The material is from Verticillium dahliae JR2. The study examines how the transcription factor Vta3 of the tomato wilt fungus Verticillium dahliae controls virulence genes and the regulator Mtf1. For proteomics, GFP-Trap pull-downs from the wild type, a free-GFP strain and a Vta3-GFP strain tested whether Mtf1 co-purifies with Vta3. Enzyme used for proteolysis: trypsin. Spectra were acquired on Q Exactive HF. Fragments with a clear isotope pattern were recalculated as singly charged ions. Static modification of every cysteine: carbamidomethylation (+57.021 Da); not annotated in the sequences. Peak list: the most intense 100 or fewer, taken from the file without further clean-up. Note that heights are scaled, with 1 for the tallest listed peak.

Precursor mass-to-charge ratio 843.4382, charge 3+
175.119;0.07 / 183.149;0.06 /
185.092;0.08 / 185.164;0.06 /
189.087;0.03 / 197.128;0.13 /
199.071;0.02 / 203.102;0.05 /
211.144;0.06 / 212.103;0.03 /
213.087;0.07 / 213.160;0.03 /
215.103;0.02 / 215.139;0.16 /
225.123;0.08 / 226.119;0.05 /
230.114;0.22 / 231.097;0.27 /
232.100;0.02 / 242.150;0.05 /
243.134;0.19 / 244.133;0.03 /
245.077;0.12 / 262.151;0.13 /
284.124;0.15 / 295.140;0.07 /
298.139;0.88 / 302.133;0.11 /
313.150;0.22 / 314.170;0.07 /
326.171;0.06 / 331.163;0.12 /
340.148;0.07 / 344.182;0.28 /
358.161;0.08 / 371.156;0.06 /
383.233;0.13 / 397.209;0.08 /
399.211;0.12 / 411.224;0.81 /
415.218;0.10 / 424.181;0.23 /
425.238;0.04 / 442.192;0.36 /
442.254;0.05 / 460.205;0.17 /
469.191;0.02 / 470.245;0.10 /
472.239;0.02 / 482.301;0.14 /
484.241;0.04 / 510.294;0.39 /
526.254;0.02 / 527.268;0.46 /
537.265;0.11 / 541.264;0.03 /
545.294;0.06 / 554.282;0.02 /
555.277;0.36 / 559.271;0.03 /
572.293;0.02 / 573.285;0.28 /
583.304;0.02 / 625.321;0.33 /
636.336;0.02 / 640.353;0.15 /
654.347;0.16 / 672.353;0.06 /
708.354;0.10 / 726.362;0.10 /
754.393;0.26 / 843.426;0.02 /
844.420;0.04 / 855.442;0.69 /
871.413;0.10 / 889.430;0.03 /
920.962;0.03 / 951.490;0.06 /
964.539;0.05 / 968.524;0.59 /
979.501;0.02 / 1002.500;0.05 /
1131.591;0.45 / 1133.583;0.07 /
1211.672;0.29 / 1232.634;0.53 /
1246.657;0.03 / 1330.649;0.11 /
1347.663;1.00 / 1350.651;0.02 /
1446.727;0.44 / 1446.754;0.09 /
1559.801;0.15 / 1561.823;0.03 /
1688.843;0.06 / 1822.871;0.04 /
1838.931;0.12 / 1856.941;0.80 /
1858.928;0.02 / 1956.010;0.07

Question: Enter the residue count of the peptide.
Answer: 24 residues in total.

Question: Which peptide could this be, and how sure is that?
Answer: SAATELVPAELVDTYITNLGAHSR
Certainty: high
Other contenders: none found

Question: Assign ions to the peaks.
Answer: y_12 at 1347.663 | internal PAE at 298.139 | internal PAEL at 411.224 | y_17 at 1856.941 | y_8 at 855.442 | y_9 at 968.524 | y_11 at 1232.634 | y_5 at 527.268 | y_10 at 1131.591 | y_13 at 1446.727 | internal PAELV at 510.294 | b_6-H2O at 555.277 | b_5-H2O at 442.192 | internal PAELVD at 625.321 | internal TEL at 344.182 | b_6 at 573.285 | internal TE at 231.097 | y_7 at 754.393 | b_4-H2O at 313.150 | b_3 at 230.114 | internal EL at 243.134 | b_5 at 460.205 | b_7-H2O at 654.347 | internal IT at 215.139 | internal ATE-H2O at 284.124 | y_6 at 640.353 | y_14 at 1559.801 | internal VP at 197.128 | y_2 at 262.151 | b_4 at 331.163 | y_17-H2O at 1838.931 | y_3 at 399.211 | y_12-NH3 at 1330.649 | internal ATE at 302.133 | internal ATEL at 415.218 | y_4 at 470.245 | internal EL-H2O at 225.123 | internal VPAE at 397.209 | y_1 at 175.119 | y_18 at 1956.010 | internal TE-H2O at 213.087 | internal AEL at 314.170 | y_15 at 1688.843 | internal LV-CO at 185.164 | internal TEL-H2O at 326.171 | b_7 at 672.353 | a_6 at 545.294 | internal TE-CO at 203.102 | internal LGA at 242.150 | internal LV at 213.160 | b_3-H2O at 212.103 | internal VD at 215.103 | internal TE isotope at 232.100

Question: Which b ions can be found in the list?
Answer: b3, b4, b5, b6 and b7.